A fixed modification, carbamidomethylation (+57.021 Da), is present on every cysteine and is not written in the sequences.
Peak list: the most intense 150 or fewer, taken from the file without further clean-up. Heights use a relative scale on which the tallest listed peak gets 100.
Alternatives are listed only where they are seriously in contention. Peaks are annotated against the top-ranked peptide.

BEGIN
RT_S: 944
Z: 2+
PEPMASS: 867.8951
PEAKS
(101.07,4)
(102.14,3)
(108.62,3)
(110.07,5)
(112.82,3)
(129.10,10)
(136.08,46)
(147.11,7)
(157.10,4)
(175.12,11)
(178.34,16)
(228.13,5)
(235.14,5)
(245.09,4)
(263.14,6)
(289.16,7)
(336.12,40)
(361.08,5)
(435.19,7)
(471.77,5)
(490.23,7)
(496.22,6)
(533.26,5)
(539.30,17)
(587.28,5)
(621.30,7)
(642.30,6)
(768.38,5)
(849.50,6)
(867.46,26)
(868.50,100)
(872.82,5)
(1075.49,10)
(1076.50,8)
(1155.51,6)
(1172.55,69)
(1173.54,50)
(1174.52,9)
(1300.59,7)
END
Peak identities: {"175.12": "y1 +R", "289.16": "y2 +N", "539.30": "y4 +LH", "768.38": "y6 +ND", "1075.49": "y9 +GSY", "1172.55": "y10 +P", "1300.59": "y11 +Q", "336.12": "b3 +GDY", "435.19": "b4 +V", "1155.51": "y10-17", "228.13": "int. VQ", "235.14": "int. YV-28", "263.14": "int. YV", "101.07": "imm(Q)", "110.07": "imm(H)", "136.08": "imm(Y)", "1173.54": "y10+i"}
Candidate sequences:
* GDYVQPGSYNDLHNR	near certain
Modified residues: none
Theoretical neutral mass: 1733.7758 Da
Precursor mass error: -0.1 ppm
Bonds covered: 8 of 14
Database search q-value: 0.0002
Source protein: DUF3696 domain-containing protein (VC_A0200, Q9KMW6)
Residues: 57-71
Organism: Vibrio cholerae
Observed mass: 1733.776 Da
Order not fixed by the main ion series: G1-Y3, G7-Y9, N10-D11, L12-H13

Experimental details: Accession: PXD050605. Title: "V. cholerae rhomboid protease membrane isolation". The analysed material came from Vibrio cholerae O1 biovar El Tor str. N16961. Conditions of this sample: strain: N16961; material: membrane fraction; fraction: gel band 10. Protease: trypsin. The spectra were recorded on Orbitrap Fusion Lumos.